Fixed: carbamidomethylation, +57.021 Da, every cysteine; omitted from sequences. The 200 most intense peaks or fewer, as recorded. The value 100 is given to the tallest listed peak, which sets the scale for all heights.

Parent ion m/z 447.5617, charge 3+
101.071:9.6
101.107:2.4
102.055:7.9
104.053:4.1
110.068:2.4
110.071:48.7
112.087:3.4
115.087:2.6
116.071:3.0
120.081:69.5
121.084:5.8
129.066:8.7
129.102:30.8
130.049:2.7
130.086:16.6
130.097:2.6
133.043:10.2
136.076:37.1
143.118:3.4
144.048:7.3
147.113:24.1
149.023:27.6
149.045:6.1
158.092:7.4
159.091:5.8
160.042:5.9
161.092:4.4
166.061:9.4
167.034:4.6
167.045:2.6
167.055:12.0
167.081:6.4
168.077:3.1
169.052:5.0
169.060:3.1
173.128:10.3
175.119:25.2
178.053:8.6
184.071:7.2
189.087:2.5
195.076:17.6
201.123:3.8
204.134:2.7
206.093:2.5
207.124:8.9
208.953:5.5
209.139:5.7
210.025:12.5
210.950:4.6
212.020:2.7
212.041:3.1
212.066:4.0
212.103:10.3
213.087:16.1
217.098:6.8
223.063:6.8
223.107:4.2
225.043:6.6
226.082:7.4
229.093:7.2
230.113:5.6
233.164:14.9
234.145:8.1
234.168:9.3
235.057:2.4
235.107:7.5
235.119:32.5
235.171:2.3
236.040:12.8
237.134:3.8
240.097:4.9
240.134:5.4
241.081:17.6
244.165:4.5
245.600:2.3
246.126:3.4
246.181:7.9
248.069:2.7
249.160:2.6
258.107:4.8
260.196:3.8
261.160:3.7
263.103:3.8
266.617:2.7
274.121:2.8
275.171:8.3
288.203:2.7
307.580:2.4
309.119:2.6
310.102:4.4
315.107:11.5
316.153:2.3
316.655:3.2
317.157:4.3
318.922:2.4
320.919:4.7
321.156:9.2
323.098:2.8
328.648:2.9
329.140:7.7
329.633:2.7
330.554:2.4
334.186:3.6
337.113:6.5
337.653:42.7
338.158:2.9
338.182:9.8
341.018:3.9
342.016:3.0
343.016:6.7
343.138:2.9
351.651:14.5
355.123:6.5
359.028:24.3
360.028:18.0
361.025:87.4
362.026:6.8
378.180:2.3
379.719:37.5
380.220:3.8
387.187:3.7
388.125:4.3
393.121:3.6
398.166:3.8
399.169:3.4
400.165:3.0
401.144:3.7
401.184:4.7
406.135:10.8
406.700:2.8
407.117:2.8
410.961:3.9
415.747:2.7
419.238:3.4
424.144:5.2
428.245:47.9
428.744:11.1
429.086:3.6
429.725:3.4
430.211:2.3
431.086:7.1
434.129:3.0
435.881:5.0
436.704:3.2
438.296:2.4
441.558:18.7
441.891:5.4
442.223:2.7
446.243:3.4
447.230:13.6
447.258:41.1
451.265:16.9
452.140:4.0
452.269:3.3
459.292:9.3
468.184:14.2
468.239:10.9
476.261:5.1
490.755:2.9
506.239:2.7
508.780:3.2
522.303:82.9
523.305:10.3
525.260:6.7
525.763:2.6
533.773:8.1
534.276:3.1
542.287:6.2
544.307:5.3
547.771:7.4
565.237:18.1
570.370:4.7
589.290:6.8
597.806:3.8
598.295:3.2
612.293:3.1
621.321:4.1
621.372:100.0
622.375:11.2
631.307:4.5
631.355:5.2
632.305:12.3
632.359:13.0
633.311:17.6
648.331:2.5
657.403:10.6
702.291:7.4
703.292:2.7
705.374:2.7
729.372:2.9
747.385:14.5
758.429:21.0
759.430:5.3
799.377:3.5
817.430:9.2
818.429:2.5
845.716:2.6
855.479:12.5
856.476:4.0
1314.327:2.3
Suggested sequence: QENNPHVALYR, 99%
Mods: none | Elemental formula: C58H89N19O18 | Monoisotopic mass: 1339.6633 Da | Mass error: -0.0 ppm | Matched intensity: 42% | Bonds covered: 8 of 10 | Order not shown by the fragments: Q1-E2
Annotation:
101.07,a1
102.06,imm E
110.07,imm H
112.09,imm R-NH3
136.08,imm Y
158.09,y1-NH3
175.12,y1
207.12,internal PH-CO
209.14,internal HV-CO
212.10,internal NP
229.09,internal NN
230.11,a2
235.12,internal PH
237.13,internal HV
240.10,b2-H2O
241.08,b2-NH3
258.11,b2
321.16,y2-NH3
334.19,internal PHV
338.18,y2
351.65,b6-H2O^2+
355.12,b3-NH3
379.72,y6^2+
380.22,y6^2+ iso1
401.18,b7-H2O^2+
428.25,y7^2+
428.74,y7^2+ iso1
436.70,b8-H2O^2+
441.56,p-H2O^3+
441.89,p-H2O^3+ iso1
442.22,p-H2O^3+ iso2
447.26,internal VALY
451.27,y3
452.27,y3 iso1
468.18,b4-H2O
522.30,y4
523.31,y4 iso1
533.77,y9-NH3^2+
534.28,y9-NH3^2+ iso1
542.29,y9^2+
565.24,b5-H2O
597.81,y10-H2O^2+
598.30,y10-NH3^2+
621.37,y5
622.38,y5 iso1
702.29,b6-H2O
703.29,b6-H2O iso1
758.43,y6
759.43,y6 iso1
855.48,y7
856.48,y7 iso1

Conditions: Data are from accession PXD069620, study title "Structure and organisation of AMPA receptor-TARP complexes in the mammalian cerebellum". Taxonomy: Sus scrofa domesticus. Experimental condition: material: cerebellar synaptosome AMPA receptor complexes; treatment: GluA4 nanobody (Nb74) pull-down. Proteolysis: trypsin. The instrument was Q Exactive Plus, and the fragmentation method was HCD.